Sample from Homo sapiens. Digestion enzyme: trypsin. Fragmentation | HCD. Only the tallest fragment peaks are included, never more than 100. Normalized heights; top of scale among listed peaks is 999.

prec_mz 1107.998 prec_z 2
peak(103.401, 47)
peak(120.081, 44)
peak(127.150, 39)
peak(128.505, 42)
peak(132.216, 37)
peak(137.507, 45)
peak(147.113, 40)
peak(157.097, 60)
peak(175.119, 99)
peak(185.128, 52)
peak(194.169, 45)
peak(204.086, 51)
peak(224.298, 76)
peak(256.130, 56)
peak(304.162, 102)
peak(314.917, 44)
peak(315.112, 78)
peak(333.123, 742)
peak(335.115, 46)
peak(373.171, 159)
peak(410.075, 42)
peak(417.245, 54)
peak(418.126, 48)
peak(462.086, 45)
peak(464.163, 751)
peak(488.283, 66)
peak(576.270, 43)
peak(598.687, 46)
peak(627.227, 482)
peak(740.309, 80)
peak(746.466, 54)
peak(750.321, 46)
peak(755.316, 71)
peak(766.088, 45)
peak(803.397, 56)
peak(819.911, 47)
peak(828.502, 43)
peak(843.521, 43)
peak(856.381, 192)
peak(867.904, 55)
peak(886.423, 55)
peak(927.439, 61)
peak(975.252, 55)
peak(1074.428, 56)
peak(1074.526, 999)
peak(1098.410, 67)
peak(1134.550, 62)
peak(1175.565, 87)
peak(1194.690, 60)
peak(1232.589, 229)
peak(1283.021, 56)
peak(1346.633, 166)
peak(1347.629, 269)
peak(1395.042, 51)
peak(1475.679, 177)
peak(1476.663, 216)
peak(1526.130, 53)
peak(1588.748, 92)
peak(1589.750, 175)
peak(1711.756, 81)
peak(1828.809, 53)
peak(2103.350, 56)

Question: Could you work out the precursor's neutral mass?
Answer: Subtract 1.00728 from the m/z and multiply the result by 2: 2213.981 Da.

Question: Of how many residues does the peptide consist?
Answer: A total of 20 residues.

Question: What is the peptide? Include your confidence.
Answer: (carb)-ASMMYLENGTPDTAAMALER
Confidence in the match: 0.99

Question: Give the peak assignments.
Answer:
- 175.119: y1+
- 304.162: y2+
- 417.245: y3+
- 488.283: y4+
- 1074.526: y10+
- 1175.565: y11+
- 1232.589: y12+
- 1346.633: y13+
- 1475.679: y14+
- 1588.748: y15+
- 333.123: b3+
- 464.163: b4+
- 627.227: b5+
- 740.309: b6+
- 867.904: y16-NH3++
- 315.112: b3-H2O+
- 185.128: int(AL)
- 256.130: int(GTP)
- 1347.629: y13+ isotope
- 1589.750: y15+ isotope

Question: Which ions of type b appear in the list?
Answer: b3, b4, b5 and b6.

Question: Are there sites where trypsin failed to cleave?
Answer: None present.